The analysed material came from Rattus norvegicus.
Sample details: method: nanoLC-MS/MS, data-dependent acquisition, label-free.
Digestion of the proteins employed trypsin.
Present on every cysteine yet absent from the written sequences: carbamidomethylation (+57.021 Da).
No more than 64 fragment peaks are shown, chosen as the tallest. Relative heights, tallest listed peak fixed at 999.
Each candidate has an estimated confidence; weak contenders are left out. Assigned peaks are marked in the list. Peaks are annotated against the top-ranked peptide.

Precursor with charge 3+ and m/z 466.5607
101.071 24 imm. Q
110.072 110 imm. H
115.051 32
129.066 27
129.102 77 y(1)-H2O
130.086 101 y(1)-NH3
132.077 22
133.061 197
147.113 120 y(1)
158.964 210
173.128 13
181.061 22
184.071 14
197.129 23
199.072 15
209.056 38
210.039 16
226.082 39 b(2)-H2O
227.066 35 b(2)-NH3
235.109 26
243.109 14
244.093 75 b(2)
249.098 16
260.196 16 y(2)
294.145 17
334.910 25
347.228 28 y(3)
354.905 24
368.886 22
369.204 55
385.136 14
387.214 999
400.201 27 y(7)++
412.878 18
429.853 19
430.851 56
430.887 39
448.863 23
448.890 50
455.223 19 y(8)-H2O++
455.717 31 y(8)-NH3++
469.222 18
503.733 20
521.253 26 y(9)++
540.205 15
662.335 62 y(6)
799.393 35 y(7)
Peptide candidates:
1. DQLNQHGEESIK (99%)
Elemental formula: C57H92N18O23 | Theoretical neutral mass: 1396.6583 Da | Mass error: +1.4 ppm | Bonds covered: 7 of 11 | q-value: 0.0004 | Protein match: Lipoprotein(a) like 2, pseudogene (Lpal2, D3ZVB6) | Measured neutral mass: 1396.660 Da | Specificity: one end was not made by the enzyme | Order not fixed by the main ion series: D1-Q2, N4-Q5, G7-E9